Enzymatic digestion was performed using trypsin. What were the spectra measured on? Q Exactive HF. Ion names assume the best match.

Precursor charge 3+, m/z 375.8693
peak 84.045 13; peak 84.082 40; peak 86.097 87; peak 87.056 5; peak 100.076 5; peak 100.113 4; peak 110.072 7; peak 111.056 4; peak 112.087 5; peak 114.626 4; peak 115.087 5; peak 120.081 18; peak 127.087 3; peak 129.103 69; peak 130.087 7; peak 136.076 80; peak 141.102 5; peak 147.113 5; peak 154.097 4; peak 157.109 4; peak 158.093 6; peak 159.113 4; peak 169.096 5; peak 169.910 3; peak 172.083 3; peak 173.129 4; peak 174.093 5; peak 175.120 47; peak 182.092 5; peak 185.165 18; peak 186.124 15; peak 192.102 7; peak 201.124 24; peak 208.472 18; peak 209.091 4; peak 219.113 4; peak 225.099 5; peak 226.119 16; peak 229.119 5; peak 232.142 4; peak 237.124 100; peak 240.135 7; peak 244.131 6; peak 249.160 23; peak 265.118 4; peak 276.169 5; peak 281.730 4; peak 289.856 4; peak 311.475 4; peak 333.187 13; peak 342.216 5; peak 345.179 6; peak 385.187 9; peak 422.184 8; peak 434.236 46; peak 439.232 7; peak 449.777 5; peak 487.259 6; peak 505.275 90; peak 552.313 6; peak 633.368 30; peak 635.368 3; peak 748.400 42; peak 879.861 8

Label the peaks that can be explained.
84.08 (immonium K-NH3), 86.10 (immonium L/I), 112.09 (immonium R-NH3), 136.08 (immonium Y), 157.11 (y1-H2O), 158.09 (y1-NH3), 175.12 (y1), 201.12 (internal ID-CO), 229.12 (internal ID), 237.12 (a2), 244.13 (y5-H2O²⁺), 265.12 (b2), 276.17 (y2), 333.19 (y3), 434.24 (y4), 487.26 (y5-H2O), 505.28 (y5), 633.37 (y6), 748.40 (y7)

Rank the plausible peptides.
TYIDKATGTR (99%)